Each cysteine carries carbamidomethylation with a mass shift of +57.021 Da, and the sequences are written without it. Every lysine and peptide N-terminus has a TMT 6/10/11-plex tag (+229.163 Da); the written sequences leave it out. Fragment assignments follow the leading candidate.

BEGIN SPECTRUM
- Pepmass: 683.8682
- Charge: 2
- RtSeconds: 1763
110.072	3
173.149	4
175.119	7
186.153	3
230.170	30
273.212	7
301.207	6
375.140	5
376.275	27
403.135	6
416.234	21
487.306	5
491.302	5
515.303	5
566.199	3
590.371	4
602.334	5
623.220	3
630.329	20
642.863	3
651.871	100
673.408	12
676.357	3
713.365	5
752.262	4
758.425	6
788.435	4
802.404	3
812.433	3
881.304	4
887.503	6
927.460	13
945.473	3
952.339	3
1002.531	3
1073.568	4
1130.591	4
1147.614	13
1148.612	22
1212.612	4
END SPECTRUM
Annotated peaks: 230.17 intact tag; 273.21 a1; 301.21 b1; 376.28 y1; 416.23 b2; 487.31 a3; 491.30 y2; 515.30 b3; 590.37 y3; 602.33 a4; 630.33 b4; 651.87 precursor-CH4SO(2+); 673.41 y4-CH4SO; 713.37 b5-CH4SO; 788.44 y5-CH4SO; 812.43 b6-CH4SO; 887.50 y6-CH4SO; 927.46 b7-CH4SO; 1002.53 y7-CH4SO
Peptide call: ADVDM[Oxidation]VDK
Confidence: 0.99
Modifications: oxidation on M5 | Elemental formula: C52[13C]8H101N11[15N]2O20S | Bonds covered: 7 of 7 | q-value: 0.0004 | Species: Rattus norvegicus | Observed mass: 1365.722 Da | Residues whose order the peaks leave open: none

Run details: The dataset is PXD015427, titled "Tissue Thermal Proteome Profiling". Species: Rattus norvegicus. The proteins underwent trypsin digestion. How were the spectra acquired? On Q Exactive, using HCD.